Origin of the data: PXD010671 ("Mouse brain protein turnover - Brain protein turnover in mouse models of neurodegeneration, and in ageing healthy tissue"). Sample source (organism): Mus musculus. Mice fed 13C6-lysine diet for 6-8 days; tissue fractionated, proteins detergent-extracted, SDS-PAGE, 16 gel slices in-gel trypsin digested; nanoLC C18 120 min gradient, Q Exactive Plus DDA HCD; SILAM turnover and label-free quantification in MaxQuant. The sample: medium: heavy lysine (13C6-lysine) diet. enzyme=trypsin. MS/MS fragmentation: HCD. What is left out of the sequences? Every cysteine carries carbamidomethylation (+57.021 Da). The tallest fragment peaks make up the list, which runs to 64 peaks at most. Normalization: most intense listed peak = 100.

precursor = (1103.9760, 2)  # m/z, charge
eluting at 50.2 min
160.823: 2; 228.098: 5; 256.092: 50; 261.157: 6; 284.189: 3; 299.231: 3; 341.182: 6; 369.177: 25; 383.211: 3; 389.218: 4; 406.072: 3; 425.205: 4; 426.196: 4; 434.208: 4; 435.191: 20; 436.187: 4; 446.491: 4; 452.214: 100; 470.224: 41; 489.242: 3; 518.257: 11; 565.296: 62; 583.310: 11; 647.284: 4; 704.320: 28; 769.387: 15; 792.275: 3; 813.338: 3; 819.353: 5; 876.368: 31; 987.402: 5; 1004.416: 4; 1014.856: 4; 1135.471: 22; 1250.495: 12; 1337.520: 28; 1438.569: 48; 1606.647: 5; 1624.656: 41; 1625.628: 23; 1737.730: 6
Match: (+26.02)-DNLTLWTSDMQGDGEEQNK
Reliability: strong
Modifications: an acetaldehyde adduct on the N-terminus
Monoisotopic mass: 2205.9484 Da
Explained intensity: 86%
Protein match: 14-3-3 protein epsilon (Ywhae, P62259)
Residues: 226-244
Measured neutral mass: 2205.937 Da
Residues whose order the peaks leave open: D1-N2, G14-E15, N18-K19
Annotated peaks:
160.823: 2 <unknown>; 228.098: 5 <a2+>; 256.092: 50 <b2+>; 261.157: 6 <y2+>; 284.189: 3 <unknown>; 299.231: 3 <unknown>; 341.182: 6 <a3+>; 369.177: 25 <b3+>; 383.211: 3 <unknown>; 389.218: 4 <y3+>; 406.072: 3 <unknown>; 425.205: 4 <unknown>; 426.196: 4 <unknown>; 434.208: 4 <unknown>; 435.191: 20 <unknown>; 436.187: 4 <unknown>; 446.491: 4 <unknown>; 452.214: 100 <b4-H2O+>; 470.224: 41 <b4+>; 489.242: 3 <unknown>; 518.257: 11 <y4+>; 565.296: 62 <b5-H2O+>; 583.310: 11 <b5+>; 647.284: 4 <unknown>; 704.320: 28 <y6+>; 769.387: 15 <b6+>; 792.275: 3 <unknown>; 813.338: 3 <unknown>; 819.353: 5 <y7+>; 876.368: 31 <y8+>; 987.402: 5 <y9-NH3+>; 1004.416: 4 <y9+>; 1014.856: 4 <unknown>; 1135.471: 22 <y10+>; 1250.495: 12 <y11+>; 1337.520: 28 <y12+>; 1438.569: 48 <y13+>; 1606.647: 5 <y14-H2O+>; 1624.656: 41 <y14+>; 1625.628: 23 <unknown>; 1737.730: 6 <y15+>